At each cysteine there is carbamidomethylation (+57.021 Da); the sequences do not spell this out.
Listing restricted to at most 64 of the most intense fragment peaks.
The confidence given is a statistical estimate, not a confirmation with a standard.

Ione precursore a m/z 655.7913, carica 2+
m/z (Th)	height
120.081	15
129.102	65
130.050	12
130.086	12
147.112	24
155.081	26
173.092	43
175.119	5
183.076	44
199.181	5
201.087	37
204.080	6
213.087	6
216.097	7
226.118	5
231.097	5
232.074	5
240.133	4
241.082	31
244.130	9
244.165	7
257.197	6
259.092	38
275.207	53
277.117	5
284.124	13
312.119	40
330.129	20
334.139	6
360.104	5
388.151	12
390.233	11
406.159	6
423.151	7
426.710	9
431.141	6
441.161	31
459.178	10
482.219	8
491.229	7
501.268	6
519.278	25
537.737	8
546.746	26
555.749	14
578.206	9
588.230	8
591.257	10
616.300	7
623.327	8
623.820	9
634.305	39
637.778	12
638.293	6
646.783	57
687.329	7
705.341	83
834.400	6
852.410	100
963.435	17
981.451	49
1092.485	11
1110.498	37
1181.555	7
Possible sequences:
1. EAEEFADEDKK, almost certain
PTMs: none
Elemental formula: C55H83N13O24
Calculated monoisotopic mass: 1309.5674 Da
Precursor error: +0.5 ppm
Intensity explained: 85%
Bond coverage: 9 of 10
Residues whose order the peaks leave open: E1-A2
Fragment ions: 852.410 (y(7)), 705.341 (y(6)), 129.102 (y(1)-H2O), 646.783 (precursor-H2O 2+), 275.207 (y(2)), 981.451 (y(8)), 183.076 (b(2)-H2O), 173.092 (a(2)), 312.119 (b(3)-H2O), 634.305 (y(5)), 259.092 (int. EE), 1110.498 (y(9)), 201.087 (b(2)), 441.161 (b(4)-H2O), 241.082 (int. EE-H2O), 546.746 (y(9)-H2O 2+), 519.278 (y(4)), 147.112 (y(1)), 330.129 (b(3)), 963.435 (y(8)-H2O), 120.081 (imm(F)), 555.749 (y(9) 2+), 130.086 (y(1)-NH3), 388.151 (int. EEF-H2O), 390.233 (y(3)), 1092.485 (y(9)-H2O), 244.130 (int. DK), 426.710 (y(7) 2+), 482.219 (y(8)-H2O 2+), 588.230 (b(5)-H2O), 687.329 (y(6)-H2O), 491.229 (y(8) 2+), 616.300 (y(5)-H2O), 501.268 (y(4)-H2O), 257.197 (y(2)-H2O), 834.400 (y(7)-H2O), 406.159 (int. EEF), 431.141 (int. ADED), 334.139 (int. FAD), 231.097 (int. EE-CO), 360.104 (int. DED), 277.117 (int. EF)

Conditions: Digestion of the proteins employed trypsin. Fragmentation technique: HCD.